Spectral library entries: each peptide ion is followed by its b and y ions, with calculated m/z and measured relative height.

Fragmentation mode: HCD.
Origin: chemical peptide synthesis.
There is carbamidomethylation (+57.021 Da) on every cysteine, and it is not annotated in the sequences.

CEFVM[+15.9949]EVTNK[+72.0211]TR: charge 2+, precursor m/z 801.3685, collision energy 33
[175.119, 100] [y1], [691.373, 34] [y5], [919.484, 18] [y7], [1066.520, 30] [y8], [1165.588, 15] [y9]

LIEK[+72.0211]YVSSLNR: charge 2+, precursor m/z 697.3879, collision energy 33
[175.119, 42] [y1], [227.175, 30] [b2], [289.162, 7] [y2], [356.218, 5] [b3], [402.246, 6] [y3], [489.278, 18] [y4], [556.334, 7] [b4], [576.310, 65] [y5],
[675.378, 55] [y6], [838.442, 100] [y7], [1038.558, 46] [y8], [1167.600, 90] [y9], [1280.684, 4] [y10]

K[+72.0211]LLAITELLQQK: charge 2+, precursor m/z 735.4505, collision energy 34
[147.113, 40] [y1], [275.171, 20] [y2], [314.207, 100] [b2], [403.230, 31] [y3], [427.292, 95] [b3], [498.329, 33] [b4], [516.314, 31] [y4], [629.398, 15] [y5],
[758.441, 15] [y6], [859.488, 77] [y7], [972.572, 49] [y8], [1043.609, 65] [y9], [1156.694, 79] [y10], [1269.778, 14] [y11]

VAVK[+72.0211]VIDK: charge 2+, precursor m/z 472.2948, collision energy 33
[147.113, 41] [y1], [171.113, 27] [b2], [262.140, 33] [y2], [270.181, 100] [b3], [375.224, 40] [y3], [474.292, 31] [y4], [674.408, 93] [y5]

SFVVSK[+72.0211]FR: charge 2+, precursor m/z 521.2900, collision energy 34
[175.119, 10] [y1], [235.108, 64] [b2], [322.187, 6] [y2], [334.176, 16] [b3], [354.706, 1] [y5++], [433.245, 1] [b4], [522.303, 8] [y3], [609.336, 76] [y4],
[708.404, 100] [y5], [807.472, 77] [y6], [954.541, 1] [y7]

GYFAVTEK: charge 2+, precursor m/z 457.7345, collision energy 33
[147.113, 42] [y1], [221.092, 33] [b2], [274.158, 1] [y5++], [276.155, 35] [y2], [347.692, 4] [y6++], [368.160, 11] [b3], [377.203, 100] [y3], [439.198, 2] [b4],
[476.271, 55] [y4], [547.309, 95] [y5], [694.377, 98] [y6]

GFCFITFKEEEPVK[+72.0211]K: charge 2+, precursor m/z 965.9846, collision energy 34
[147.113, 48] [y1], [347.229, 100] [y2], [365.128, 36] [b3], [543.350, 81] [y4], [873.396, 26] [b7], [930.478, 34] [y7], [1058.573, 37] [y8], [1205.641, 28] [y9],
[1306.689, 67] [y10], [1419.773, 19] [y11]

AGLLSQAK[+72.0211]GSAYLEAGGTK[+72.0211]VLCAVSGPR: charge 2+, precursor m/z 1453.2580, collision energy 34
[175.119, 72] [y1], [242.150, 99] [b3], [272.172, 55] [y2], [416.225, 100] [y4], [442.266, 65] [b5], [515.294, 54] [y5], [570.325, 52] [b6], [641.362, 60] [b7]

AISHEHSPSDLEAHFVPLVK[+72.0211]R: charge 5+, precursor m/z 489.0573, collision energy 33
[175.119, 45] [y1], [185.128, 16] [b2], [237.655, 7] [y3++], [272.160, 5] [b3], [375.235, 89] [y2], [381.680, 11] [b7++], [474.303, 100] [y3], [504.567, 49] [b14+++],
[531.236, 10] [b10++], [538.262, 22] [b5], [553.590, 31] [b15+++], [586.613, 6] [b16+++], [587.388, 14] [y4], [587.778, 3] [b11++], [652.299, 19] [b12++], [675.321, 6] [b6],
[684.440, 16] [y5], [687.818, 21] [b13++], [756.347, 29] [b14++], [762.353, 9] [b7], [829.882, 14] [b15++], [879.416, 14] [b16++], [1061.465, 4] [b10], [1374.628, 8] [b13]

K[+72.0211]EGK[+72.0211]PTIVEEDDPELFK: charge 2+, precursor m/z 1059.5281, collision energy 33
[147.113, 18] [y1], [294.181, 24] [y2], [330.166, 56] [b2], [387.187, 44] [b3], [407.265, 18] [y3], [587.304, 37] [b4], [633.361, 100] [y5], [748.388, 17] [y6],
[992.457, 13] [y8], [1121.500, 21] [y9], [1220.568, 28] [y10], [1531.753, 88] [y13]

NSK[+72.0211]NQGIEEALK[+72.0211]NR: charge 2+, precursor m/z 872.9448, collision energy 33
[175.119, 68] [y1], [202.082, 10] [b2], [289.162, 24] [y2], [402.198, 46] [b3], [466.246, 9] [y7++], [489.278, 32] [y3], [516.241, 15] [b4], [602.362, 18] [y4],
[673.399, 29] [y5], [802.442, 39] [y6], [815.923, 7] [y13++], [931.484, 84] [y7], [1044.568, 20] [y8], [1101.590, 100] [y9], [1229.648, 30] [y10], [1343.691, 67] [y11],
[1543.807, 6] [y12]

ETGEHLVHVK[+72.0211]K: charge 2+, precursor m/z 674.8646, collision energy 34
[147.113, 24] [y1], [231.098, 6] [b2], [288.119, 5] [b3], [347.229, 100] [y2], [417.162, 2] [b4], [446.297, 32] [y3], [452.220, 11] [b8++], [466.787, 30] [y7++],
[501.754, 2] [b9++], [554.221, 17] [b5], [559.819, 20] [y9++], [583.356, 43] [y4], [601.812, 14] [b10++], [610.343, 19] [y10++], [667.305, 26] [b6], [682.425, 33] [y5],
[766.373, 25] [b7], [795.509, 31] [y6], [903.432, 34] [b8], [932.568, 27] [y7], [1002.500, 25] [b9], [1061.610, 2] [y8], [1118.632, 15] [y9], [1202.616, 11] [b10],
[1219.679, 2] [y10]

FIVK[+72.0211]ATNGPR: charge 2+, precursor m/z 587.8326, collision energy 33
[175.119, 16] [y1], [261.160, 42] [b2], [272.172, 3] [y2], [308.164, 4] [y6++], [329.193, 7] [y3], [360.228, 3] [b3], [408.222, 8] [y7++], [443.236, 5] [y4],
[457.756, 7] [y8++], [544.284, 25] [y5], [615.321, 75] [y6], [815.437, 71] [y7], [903.493, 2] [b8], [914.505, 100] [y8], [1027.589, 4] [y9]

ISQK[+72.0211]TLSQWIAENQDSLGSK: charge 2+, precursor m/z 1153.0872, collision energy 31
[147.113, 37] [y1], [201.123, 39] [b2], [234.145, 31] [y2], [291.166, 100] [y3], [329.182, 71] [b3], [404.250, 34] [y4], [491.282, 64] [y5], [529.298, 97] [b4],
[581.291, 1] [y11++], [606.309, 31] [y6], [629.346, 4] [b10++], [630.346, 72] [b5], [729.385, 8] [b12++], [734.368, 9] [y7], [743.430, 44] [b6], [830.462, 5] [b7],
[848.411, 13] [y8], [958.520, 7] [b8], [977.453, 23] [y9], [1048.491, 60] [y10], [1144.600, 9] [b9], [1161.575, 6] [y11], [1347.654, 4] [y12], [1562.745, 6] [y14]